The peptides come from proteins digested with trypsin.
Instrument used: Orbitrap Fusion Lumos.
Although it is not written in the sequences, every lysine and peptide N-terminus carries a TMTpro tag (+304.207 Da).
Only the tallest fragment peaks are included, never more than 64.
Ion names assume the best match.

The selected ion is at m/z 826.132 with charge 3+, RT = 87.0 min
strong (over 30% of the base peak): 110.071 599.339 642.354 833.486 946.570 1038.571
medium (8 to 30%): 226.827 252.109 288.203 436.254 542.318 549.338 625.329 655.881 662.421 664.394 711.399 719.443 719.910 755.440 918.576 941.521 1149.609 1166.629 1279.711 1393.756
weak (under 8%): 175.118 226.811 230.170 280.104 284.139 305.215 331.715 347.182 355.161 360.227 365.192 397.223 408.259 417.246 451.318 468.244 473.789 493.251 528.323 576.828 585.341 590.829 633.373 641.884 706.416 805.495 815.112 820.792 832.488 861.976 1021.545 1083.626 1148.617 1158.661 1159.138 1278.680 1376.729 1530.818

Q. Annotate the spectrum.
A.
ion	m/z
imm H	110.071
y1	175.118
internal-HN	252.109
internal-PW	284.139
y2	288.203
tag ion	305.215
internal-PQE	355.161
internal-NIH	365.192
internal-PWL	397.223
a1	408.259
y3	417.246
b1	436.254
internal-LPQE	468.244
internal-HNLQ	493.251
b7++	542.318
b2	549.338
b8-NH3++	590.829
b8++	599.339
y5-NH3	625.329
y5	642.354
b9++	655.881
b3	662.421
b10-NH3++	711.399
b4	719.443
b10++	719.910
y6	755.440
a5	805.495
b5	833.486
a6	918.576
y7	941.521
b6	946.570
y8-NH3	1021.545
y8	1038.571
b7	1083.626
y9-H2O	1148.617
y9-NH3	1149.609
y9	1166.629
y10	1279.711
y11-NH3	1376.729
y11	1393.756
y12	1530.818

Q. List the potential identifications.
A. {"MIIGNIHNLQPWLPQELR": 0.99}

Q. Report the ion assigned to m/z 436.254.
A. Assignment for m/z 436.254: b1, i.e. the first residue (M), charge 1+.